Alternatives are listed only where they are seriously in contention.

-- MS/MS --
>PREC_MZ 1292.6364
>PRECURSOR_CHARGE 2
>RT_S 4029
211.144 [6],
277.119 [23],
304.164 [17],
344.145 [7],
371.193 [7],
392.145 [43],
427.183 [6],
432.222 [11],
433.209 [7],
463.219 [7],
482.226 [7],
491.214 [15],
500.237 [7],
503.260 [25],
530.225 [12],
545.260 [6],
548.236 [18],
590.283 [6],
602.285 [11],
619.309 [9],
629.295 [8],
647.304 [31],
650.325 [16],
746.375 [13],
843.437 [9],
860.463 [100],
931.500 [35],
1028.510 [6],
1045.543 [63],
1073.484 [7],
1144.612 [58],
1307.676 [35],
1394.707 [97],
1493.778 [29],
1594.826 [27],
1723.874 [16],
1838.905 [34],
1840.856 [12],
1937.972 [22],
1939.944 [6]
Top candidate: GVFEDVVDETVSYVNAPLFAQER
Probability: 99%
PTMs: none; Molecular formula: C116H174N28O39; Calculated monoisotopic mass: 2583.2493 Da; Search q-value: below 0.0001; Protein match: D-3-phosphoglycerate dehydrogenase (serA, A0ABY6IC59); Location: 372-394; Neutral mass: 2583.258 Da; Residues whose order the peaks leave open: G1-F3, P17-L18, Q21-R23
Assignments: 211.144 -> internal-PL, 277.119 -> internal-FE, 304.164 -> b3, 344.145 -> internal-EDV, 392.145 -> internal-FED, 432.222 -> y3, 433.209 -> b4, 491.214 -> internal-VFED, 503.260 -> y4, 530.225 -> b5-H2O, 548.236 -> b5, 619.309 -> a6, 629.295 -> b6-H2O, 647.304 -> b6, 650.325 -> y5, 746.375 -> b7, 843.437 -> y7-NH3, 860.463 -> y7, 931.500 -> y8, 1028.510 -> y9-NH3, 1045.543 -> y9, 1073.484 -> b10-H2O, 1144.612 -> y10, 1307.676 -> y11, 1394.707 -> y12, 1493.778 -> y13, 1594.826 -> y14, 1723.874 -> y15, 1838.905 -> y16, 1937.972 -> y17

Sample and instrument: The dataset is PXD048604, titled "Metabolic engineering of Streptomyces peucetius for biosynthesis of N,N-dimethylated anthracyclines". Source species: Streptomyces peucetius subsp. caesius. Protein digestion was performed with trypsin. Fragmentation by HCD; spectra measured on Q Exactive HF.